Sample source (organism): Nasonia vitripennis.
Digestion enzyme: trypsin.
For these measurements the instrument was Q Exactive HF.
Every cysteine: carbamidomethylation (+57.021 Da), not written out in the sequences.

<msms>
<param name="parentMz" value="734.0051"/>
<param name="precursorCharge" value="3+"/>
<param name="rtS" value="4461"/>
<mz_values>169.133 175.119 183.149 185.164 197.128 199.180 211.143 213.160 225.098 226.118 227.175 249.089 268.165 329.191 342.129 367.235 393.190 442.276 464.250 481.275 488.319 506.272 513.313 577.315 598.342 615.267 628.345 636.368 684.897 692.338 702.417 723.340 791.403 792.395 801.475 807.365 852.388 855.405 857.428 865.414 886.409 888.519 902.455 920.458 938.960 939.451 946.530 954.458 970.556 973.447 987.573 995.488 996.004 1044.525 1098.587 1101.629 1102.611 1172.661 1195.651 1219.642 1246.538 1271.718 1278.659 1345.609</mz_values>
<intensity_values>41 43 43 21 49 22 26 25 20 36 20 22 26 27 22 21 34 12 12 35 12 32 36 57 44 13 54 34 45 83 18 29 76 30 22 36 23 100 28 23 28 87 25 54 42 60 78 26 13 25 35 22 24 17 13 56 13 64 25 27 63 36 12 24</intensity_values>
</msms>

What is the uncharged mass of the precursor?
2198.993 Da, i.e. (m/z − 1.00728) × 3.

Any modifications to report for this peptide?
Yes, this peptide carries oxidation on M18.

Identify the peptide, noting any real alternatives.
#1 KFFDANYSGTDVYDALAM[Oxidation]R [0.99]

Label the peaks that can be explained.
{"y1": 175.119, "y3-CH4SO": 329.191, "y3": 393.190, "y4-CH4SO": 442.276, "y4": 506.272, "y5-CH4SO": 513.313, "y5": 577.315, "b11-NH3++": 615.267, "y6-CH4SO": 628.345, "y6": 692.338, "b6": 723.340, "y7-CH4SO": 791.403, "y7": 855.405, "b7": 886.409, "y8": 954.458, "b8": 973.447, "b11": 1246.538, "b12": 1345.609}

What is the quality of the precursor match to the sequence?
A theoretical m/z of 734.0054 puts the error at -0.4 ppm.

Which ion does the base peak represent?
The ion y7 gives the peak at m/z 855.405; it corresponds to the last 7 residues (YDALAMR), charge 1+.